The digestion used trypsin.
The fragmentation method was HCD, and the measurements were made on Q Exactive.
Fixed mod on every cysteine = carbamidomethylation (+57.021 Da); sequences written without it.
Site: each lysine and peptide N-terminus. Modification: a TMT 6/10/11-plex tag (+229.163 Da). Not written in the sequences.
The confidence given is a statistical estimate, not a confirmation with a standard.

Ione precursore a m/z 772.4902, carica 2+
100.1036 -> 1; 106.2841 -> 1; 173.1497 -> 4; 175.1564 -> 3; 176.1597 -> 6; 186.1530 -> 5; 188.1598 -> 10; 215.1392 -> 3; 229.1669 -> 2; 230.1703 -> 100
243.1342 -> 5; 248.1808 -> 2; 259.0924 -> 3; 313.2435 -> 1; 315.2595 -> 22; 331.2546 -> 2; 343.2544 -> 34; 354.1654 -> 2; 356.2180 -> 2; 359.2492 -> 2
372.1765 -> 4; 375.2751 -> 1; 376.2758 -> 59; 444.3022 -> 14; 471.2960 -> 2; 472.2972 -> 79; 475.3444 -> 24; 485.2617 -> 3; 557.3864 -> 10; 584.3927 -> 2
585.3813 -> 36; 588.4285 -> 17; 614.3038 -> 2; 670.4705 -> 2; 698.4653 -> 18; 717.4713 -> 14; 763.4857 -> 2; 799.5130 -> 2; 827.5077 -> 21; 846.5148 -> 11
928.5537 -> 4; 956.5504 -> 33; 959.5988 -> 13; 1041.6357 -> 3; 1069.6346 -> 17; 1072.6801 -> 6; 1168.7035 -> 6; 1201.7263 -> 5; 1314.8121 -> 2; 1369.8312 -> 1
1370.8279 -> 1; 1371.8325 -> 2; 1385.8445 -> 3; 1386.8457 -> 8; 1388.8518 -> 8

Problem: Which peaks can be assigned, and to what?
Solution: y1 +K 376.2758; y2 +V 475.3444; y3 +L 588.4285; y4 +E 717.4713; y5 +E 846.5148; y6 +L 959.5988; y7 +I 1072.6801; y8 +E 1201.7263; b1 +L 343.2544; b2 +E 472.2972; b3 +I 585.3813; b4 +L 698.4653; b5 +E 827.5077; b6 +E 956.5504; b7 +L 1069.6346; b8 +V 1168.7035; y1-NH3 359.2492; y6-H2O 2+ 471.2960; a1 315.2595; a2 444.3022; a3 557.3864; a4 670.4705; a5 799.5130; a6 928.5537; a7 1041.6357; prec-H2O 2+ 763.4857; int. EI-CO 215.1392; int. EI 243.1342; int. EE 259.0924; int. LEE-H2O 354.1654; int. EIL 356.2180; int. LEE 372.1765; int. EILE 485.2617; whole tag 230.1703

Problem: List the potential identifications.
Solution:
#1 LEILEELVK, 0.99

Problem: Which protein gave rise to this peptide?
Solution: Tenascin XB (Tnxb, A0A5F8MPH8), residues 96 to 104 (other genes whose proteins hold it: 1).

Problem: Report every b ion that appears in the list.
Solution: b1, b2, b3, b4, b5, b6, b7 and b8.

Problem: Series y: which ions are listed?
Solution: y1, y2, y3, y4, y5, y6, y7 and y8.

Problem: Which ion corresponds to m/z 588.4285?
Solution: m/z 588.4285 is labelled y3, which refers to the last 3 residues (LVK), charge 1+.